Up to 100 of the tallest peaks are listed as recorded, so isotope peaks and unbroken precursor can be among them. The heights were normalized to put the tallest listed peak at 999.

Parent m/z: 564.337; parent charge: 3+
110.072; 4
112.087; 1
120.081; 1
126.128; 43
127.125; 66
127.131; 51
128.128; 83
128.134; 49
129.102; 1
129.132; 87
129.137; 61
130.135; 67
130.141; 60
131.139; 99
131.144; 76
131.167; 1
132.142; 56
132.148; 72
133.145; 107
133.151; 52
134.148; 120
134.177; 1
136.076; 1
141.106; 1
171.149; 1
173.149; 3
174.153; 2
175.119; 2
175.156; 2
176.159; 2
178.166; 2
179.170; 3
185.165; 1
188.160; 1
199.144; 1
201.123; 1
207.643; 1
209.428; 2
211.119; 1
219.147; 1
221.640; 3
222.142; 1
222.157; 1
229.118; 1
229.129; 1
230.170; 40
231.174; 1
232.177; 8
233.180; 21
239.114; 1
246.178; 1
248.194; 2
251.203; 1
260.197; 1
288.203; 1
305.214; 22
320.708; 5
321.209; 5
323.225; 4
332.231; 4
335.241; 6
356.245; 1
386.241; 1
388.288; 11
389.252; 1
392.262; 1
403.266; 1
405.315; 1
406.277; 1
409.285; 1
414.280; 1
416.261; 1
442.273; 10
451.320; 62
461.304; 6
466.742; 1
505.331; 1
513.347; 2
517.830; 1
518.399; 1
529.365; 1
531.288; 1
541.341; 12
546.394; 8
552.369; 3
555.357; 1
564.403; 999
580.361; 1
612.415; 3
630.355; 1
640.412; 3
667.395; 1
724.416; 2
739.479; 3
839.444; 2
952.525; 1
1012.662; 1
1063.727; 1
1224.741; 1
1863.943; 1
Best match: [+304.2071]-HVVVLDGDTK[+304.2071]
Confidence: 99%
Modified residues: a TMTpro tag on the N-terminus and a TMTpro tag on K10 | Molecular formula: C63[13C]14H129N15[15N]4O22 | Monoisotopic mass: 1689.9911 Da | Share of listed intensity explained: 53% | Bond coverage: 9 of 9 | From protein: transketolase (TKTL1, A0A9F2QA18) | Neutral mass: 1689.989 Da
Peak assignments:
- Imm-H, 110.07
- reporter ion, 126.13
- reporter ion, 127.13
- reporter ion, 127.13
- reporter ion, 128.13
- reporter ion, 128.13
- reporter ion, 129.13
- reporter ion, 129.14
- reporter ion, 130.14
- reporter ion, 130.14
- reporter ion, 131.14
- reporter ion, 131.14
- reporter ion, 132.14
- reporter ion, 132.15
- reporter ion, 133.15
- reporter ion, 133.15
- reporter ion, 134.15
- VV-CO internal, 171.15
- VV internal, 199.14
- LD-CO internal, 201.12
- b1++, 221.64
- b1++ isotope, 222.14
- LD internal, 229.12
- intact tag, 305.21
- b3++, 320.71
- a1, 414.28
- b1, 442.27
- y1, 451.32
- a2, 513.35
- b2, 541.34
- y2, 552.37
- a3, 612.42
- b3, 640.41
- y3, 667.40
- y4, 724.42
- b4, 739.48
- y5, 839.44
- y6, 952.53

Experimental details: Organism(s): Python bivittatus. Experimental condition: material: heart ventricle tissue; mixed: pooled feeding timepoints (TMT multiplex). The sample was digested using trypsin. Acquisition was done on Q Exactive HF-X. The peak lists were processed by MaxQuant, which moves fragments of known charge to their 1+ m/z.